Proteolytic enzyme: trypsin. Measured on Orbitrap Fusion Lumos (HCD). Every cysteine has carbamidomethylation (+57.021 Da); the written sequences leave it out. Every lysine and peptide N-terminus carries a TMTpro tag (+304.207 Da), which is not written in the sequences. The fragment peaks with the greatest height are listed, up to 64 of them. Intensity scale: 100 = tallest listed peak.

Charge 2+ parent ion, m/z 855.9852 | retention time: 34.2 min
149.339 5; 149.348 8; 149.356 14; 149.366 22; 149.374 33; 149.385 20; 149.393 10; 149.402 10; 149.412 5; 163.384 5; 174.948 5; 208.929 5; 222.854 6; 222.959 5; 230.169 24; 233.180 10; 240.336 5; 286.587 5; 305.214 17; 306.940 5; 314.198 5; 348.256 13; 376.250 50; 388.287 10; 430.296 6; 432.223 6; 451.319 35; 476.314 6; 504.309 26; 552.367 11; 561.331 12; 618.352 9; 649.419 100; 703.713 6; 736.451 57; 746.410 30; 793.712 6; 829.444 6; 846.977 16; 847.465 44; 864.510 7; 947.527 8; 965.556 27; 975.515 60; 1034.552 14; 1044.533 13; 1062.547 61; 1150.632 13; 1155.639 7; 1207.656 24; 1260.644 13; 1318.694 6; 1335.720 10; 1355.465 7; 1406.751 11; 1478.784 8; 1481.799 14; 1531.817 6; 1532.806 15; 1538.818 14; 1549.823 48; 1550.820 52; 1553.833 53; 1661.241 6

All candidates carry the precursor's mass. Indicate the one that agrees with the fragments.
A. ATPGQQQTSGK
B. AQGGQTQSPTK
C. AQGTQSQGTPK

AQGGQTQSPTK, labeled B.

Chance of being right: 99%
Labelled peaks:
305.21 → whole tag
348.26 → a1
376.25 → b1
451.32 → y1
476.31 → a2
504.31 → b2
552.37 → y2
561.33 → b3
618.35 → b4
649.42 → y3
736.45 → y4
746.41 → b5
829.44 → b6-H2O
846.98 → prec-H2O++
847.47 → b6
864.51 → y5
947.53 → a7
965.56 → y6
975.52 → b7
1034.55 → a8
1044.53 → b8-H2O
1062.55 → b8
1150.63 → y8
1207.66 → y9
1260.64 → b10
1318.69 → y10-NH3
1335.72 → y10